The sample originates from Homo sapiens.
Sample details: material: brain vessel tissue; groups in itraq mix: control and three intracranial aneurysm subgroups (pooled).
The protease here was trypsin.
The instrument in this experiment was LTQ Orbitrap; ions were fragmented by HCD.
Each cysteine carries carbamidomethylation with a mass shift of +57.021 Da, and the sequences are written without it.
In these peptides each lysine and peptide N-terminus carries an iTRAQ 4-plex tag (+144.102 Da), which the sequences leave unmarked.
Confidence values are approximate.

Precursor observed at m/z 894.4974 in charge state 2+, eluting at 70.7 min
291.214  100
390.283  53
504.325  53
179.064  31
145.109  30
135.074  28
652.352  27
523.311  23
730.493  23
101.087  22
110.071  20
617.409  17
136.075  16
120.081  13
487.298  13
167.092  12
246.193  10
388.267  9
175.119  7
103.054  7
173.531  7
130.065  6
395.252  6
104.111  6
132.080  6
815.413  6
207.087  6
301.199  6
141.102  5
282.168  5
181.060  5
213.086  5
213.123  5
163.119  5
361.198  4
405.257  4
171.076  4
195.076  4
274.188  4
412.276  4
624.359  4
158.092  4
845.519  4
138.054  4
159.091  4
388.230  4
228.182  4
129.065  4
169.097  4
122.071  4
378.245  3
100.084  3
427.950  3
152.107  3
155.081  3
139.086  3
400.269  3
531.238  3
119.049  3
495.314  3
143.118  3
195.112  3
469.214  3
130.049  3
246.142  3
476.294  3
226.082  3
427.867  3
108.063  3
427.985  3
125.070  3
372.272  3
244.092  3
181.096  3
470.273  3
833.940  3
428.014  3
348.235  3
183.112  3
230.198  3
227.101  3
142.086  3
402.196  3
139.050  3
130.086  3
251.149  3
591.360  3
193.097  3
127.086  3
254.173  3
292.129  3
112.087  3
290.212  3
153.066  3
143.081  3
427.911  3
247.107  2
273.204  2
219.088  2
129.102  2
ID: HLQEYQDLLNVK, probability 99%
Chemical formula: C75[13C]6H130N20[15N]2O23 | Precursor error: -1.0 ppm | Intensity explained: 51% | From protein: Glial fibrillary acidic protein (GFAP, P14136) | Organism: Homo sapiens | Observed mass: 1786.980 Da | Order taken from the database: none
Marked peaks: imm. H = 110.071; imm. Y = 136.075; intact tag = 145.109; internal QD = 244.092; a1 = 254.173; y1-H2O = 273.204; y1-NH3 = 274.188; b1 = 282.168; y1 = 291.214; internal YQ = 292.129; y2-H2O = 372.272; y2 = 390.283; b2 = 395.252; a3 = 495.314; y3 = 504.325; b3 = 523.311; y4 = 617.409; a4 = 624.359; b4 = 652.352; y5 = 730.493; b5 = 815.413; y6 = 845.519